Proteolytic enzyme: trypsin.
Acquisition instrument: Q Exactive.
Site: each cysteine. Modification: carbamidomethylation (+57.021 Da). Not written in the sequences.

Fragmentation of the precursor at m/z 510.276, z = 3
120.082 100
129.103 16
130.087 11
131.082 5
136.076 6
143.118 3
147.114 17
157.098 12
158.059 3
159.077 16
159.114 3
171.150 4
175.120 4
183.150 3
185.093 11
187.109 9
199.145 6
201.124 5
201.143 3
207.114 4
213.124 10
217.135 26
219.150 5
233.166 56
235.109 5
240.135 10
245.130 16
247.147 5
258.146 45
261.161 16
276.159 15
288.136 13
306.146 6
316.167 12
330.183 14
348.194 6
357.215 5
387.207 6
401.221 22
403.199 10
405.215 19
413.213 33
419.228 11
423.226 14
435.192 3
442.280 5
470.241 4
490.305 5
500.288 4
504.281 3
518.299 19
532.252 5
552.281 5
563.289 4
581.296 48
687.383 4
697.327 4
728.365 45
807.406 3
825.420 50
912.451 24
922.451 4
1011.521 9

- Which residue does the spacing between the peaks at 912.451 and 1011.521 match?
  The two peaks differ by 99.070; this matches valine (V), residue mass 99.068.

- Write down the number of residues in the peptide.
  A total of 14 residues.

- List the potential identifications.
  FISAVVSPFASFEK
Certainty: confident

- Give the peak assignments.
  147.114 = y1+; 276.159 = y2+; 423.226 = y3+; 581.296 = y5+; 728.365 = y6+; 825.420 = y7+; 413.213 = y7++; 912.451 = y8+; 1011.521 = y9+; 261.161 = b2+; 348.194 = b3+; 419.228 = b4+; 518.299 = b5+; 129.103 = y1-H2O+; 130.087 = y1-NH3+; 258.146 = y2-H2O+; 405.215 = y3-H2O+; 563.289 = y5-H2O+; 807.406 = y7-H2O+; 330.183 = b3-H2O+; 401.221 = b4-H2O+; 500.288 = b5-H2O+; 233.166 = a2+; 490.305 = a5+; 131.082 = internal SA-CO; 157.098 = internal SP-CO; 159.077 = internal SA; 159.114 = internal VS-CO; 171.150 = internal VV-CO; 185.093 = internal SP; 187.109 = internal VS; 199.145 = internal VV; 201.124 = internal IS; 207.114 = internal SF-CO; 217.135 = internal PF-CO; 235.109 = internal SF; 245.130 = internal PF; 288.136 = internal FAS-H2O; 306.146 = internal FAS; 316.167 = internal PFA; 357.215 = internal SAVV; 403.199 = internal SPFA; 435.192 = internal ASFE; 120.082 = imm F

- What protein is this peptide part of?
  Aminopeptidase M1 (APM1, Q8VZH2), residues 813 to 826 (shared; other genes: 1).

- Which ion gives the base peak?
  That's imm F at m/z 120.082, in other words the immonium ion of phenylalanine.